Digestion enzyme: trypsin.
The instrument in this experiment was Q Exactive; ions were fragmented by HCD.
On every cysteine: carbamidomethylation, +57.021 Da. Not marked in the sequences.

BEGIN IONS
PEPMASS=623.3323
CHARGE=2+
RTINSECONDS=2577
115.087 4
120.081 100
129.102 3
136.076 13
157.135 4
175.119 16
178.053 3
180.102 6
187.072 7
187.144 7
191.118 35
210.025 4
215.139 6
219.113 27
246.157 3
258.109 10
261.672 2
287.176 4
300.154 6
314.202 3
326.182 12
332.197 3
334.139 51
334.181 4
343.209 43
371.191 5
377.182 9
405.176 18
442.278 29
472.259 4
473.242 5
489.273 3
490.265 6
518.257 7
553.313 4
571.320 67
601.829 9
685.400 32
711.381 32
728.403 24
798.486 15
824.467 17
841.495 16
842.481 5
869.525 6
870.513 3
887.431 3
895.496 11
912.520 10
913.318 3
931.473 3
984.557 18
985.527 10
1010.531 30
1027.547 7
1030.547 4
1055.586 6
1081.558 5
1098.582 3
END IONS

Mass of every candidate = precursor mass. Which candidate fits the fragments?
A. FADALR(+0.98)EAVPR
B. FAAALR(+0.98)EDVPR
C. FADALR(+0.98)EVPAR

Answer: C, FADALR(+0.98)EVPAR. Count the b and y ions that match: 12 for A, 4 for B and 14 for C.

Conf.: 90%
Fragment annotation:
imm. F: 120.081
y1+: 175.119
AD internal: 187.072
a2+: 191.118
b2+: 219.113
y2+: 246.157
ADA internal: 258.109
DAL internal: 300.154
y3-NH3+: 326.182
b3+: 334.139
y3+: 343.209
ADAL internal: 371.191
a4+: 377.182
b4+: 405.176
y4+: 442.278
a5+: 490.265
b5+: 518.257
y5-H2O+: 553.313
y5+: 571.320
y6-NH3+: 711.381
y6+: 728.403
y7-NH3+: 824.467
y7+: 841.495
y8-NH3+: 895.496
y8+: 912.520
y9-NH3+: 1010.531
y9+: 1027.547
y10-NH3+: 1081.558
y10+: 1098.582